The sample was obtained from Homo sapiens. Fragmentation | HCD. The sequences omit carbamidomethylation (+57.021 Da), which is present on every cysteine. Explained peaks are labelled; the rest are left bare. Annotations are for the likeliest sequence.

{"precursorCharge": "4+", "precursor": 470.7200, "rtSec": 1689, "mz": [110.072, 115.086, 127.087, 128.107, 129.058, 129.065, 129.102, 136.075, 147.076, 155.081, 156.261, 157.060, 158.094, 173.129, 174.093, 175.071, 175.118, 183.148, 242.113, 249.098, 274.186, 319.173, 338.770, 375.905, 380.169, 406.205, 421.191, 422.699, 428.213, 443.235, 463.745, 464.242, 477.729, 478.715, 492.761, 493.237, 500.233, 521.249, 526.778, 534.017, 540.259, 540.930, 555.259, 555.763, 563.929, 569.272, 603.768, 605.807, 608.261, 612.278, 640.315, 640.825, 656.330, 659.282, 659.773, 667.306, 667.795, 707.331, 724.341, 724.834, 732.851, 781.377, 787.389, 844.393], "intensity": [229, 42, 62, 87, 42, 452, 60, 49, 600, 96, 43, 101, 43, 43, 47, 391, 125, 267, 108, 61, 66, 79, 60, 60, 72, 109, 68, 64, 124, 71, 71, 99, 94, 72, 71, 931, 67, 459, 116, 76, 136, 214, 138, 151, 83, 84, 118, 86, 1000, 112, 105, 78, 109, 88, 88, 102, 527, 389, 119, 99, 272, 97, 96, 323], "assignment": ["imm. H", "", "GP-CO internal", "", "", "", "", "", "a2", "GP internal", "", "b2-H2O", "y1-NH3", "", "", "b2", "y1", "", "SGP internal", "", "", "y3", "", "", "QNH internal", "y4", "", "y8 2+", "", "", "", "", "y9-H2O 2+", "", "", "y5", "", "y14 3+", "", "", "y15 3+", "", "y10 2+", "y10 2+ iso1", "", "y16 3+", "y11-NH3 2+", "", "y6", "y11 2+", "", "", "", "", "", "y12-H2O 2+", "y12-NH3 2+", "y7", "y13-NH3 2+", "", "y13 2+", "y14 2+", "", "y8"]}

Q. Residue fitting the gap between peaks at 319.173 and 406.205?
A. Peak-to-peak difference 87.032; matches serine (S), residue mass 87.032.

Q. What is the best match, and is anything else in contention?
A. SSSGPLQNHQHVDSSSGR
Reliability: high, 99%
Also possible: n/a

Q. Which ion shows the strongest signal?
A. m/z 608.261, ion y6, the last 6 residues (DSSSGR), charge 1+.

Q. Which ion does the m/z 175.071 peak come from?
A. The m/z 175.071 peak is b2, meaning the first 2 residues (SS), charge 1+.

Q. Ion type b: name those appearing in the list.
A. b2.